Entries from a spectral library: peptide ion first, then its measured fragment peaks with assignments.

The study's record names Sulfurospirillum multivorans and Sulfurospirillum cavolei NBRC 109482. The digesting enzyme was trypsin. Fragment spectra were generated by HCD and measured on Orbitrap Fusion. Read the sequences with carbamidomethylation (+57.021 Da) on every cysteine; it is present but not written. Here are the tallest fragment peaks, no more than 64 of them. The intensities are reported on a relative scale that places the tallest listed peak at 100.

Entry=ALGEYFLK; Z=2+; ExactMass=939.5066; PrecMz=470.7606
Ion m/z	I	annotation
129.102	9	y1-H2O
130.086	4	y1-NH3
136.076	13	imm(Y)
147.113	10	y1
157.134	100	a2
159.076	1	int GE-CO
171.113	2	int LG
175.119	1
185.129	20	b2
187.072	4	int GE
233.165	2	int FL-CO
242.150	2	b3
242.187	2	y2-H2O
260.197	17	y2
261.160	2	int FL
283.144	5	int YF-CO
293.113	2	int EY
300.156	3	int LGE
305.113	2
311.139	7	int YF
322.140	1
350.135	31	int GEY
407.266	13	y3
418.198	2
424.224	2	int YFL
435.243	1	y7^2
440.182	1	int EYF
440.235	2
447.224	2
451.198	1
452.182	2
463.219	2	int LGEY
497.204	14	int GEYF
537.272	1
539.327	1
539.661	2
539.996	1
564.283	1
565.266	2
570.330	16	y4
582.293	6
592.278	1
610.288	5
699.373	5	y5
738.384	2	y6-H2O
756.394	87	y6
869.479	6	y7
Probability: 99%